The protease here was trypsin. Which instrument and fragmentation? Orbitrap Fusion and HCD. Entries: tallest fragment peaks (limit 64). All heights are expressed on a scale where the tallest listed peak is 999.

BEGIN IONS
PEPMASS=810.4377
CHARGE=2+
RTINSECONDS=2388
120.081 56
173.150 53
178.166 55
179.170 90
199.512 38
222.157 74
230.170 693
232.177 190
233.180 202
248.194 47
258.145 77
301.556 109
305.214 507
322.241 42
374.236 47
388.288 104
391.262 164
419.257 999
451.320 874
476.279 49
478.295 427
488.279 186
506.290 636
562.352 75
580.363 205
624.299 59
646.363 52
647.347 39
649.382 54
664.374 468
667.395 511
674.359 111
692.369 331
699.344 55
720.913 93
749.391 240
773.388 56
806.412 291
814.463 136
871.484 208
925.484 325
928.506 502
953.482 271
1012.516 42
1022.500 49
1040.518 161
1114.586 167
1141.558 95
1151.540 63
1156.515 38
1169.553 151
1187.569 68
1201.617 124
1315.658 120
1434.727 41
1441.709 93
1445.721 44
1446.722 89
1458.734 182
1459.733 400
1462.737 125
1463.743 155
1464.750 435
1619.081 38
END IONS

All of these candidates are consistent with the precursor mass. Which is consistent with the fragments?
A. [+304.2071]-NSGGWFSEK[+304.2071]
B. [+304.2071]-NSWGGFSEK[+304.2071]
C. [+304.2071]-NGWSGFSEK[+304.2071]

Choice B ([+304.2071]-NSWGGFSEK[+304.2071]). Series b and y, matched ions: 12 for A, 16 for B and 13 for C.

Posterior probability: 0.99
What each peak is:
Imm-F 120.081
cleaved tag 305.214
a1 391.262
b1 419.257
y1 451.320
a2 478.295
b2-H2O 488.279
b2 506.290
y2-H2O 562.352
y2 580.363
y3-H2O 649.382
a3 664.374
y3 667.395
b3-H2O 674.359
b3 692.369
b4 749.391
b5 806.412
y4 814.463
y5 871.484
a6 925.484
y6 928.506
b6 953.482
a7 1012.516
b7-H2O 1022.500
b7 1040.518
y7 1114.586
a8 1141.558
b8-H2O 1151.540
b8 1169.553
y8 1201.617